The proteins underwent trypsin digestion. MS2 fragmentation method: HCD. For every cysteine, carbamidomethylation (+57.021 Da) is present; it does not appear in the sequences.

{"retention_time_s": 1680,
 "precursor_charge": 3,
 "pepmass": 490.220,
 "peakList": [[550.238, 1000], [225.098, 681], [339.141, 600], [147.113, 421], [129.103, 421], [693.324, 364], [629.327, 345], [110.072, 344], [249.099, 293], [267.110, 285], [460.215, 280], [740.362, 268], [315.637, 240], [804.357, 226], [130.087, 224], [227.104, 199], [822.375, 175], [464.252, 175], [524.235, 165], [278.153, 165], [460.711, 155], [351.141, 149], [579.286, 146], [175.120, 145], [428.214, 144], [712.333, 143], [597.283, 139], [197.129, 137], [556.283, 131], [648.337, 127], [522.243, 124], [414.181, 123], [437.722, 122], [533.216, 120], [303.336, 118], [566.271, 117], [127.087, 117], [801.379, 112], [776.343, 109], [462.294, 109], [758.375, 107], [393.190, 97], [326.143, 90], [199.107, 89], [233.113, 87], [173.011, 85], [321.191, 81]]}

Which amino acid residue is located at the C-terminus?
K, that is, lysine.

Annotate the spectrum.
147.11 is y1 +K, 464.25 is y4 +M[+15.9949]GI, 579.29 is y5 +D, 693.32 is y6 +N, 822.38 is y7 +E, 460.22 is y8++ +P, 225.10 is b2 +SH, 339.14 is b3 +N, 550.24 is b6 +PGG, 776.34 is b8 +PE, 129.10 is y1-H2O, 130.09 is y1-NH3, 629.33 is y6-CH4SO, 804.36 is y7-H2O, 428.21 is y8-CH4SO++, 533.22 is b6-NH3, 267.11 is b6-NH3++, 315.64 is b7-NH3++, 522.24 is a6, 199.11 is int PE-CO, 227.10 is int PE, 110.07 is imm(H)

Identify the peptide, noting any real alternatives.
SHNPGGPENDM[+15.9949]GIK (0.99)

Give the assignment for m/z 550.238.
The ion b6 gives the peak at m/z 550.238; it corresponds to the first 6 residues (SHNPGG), charge 1+.

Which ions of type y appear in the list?
y1, y4, y5, y6, y7 and y8.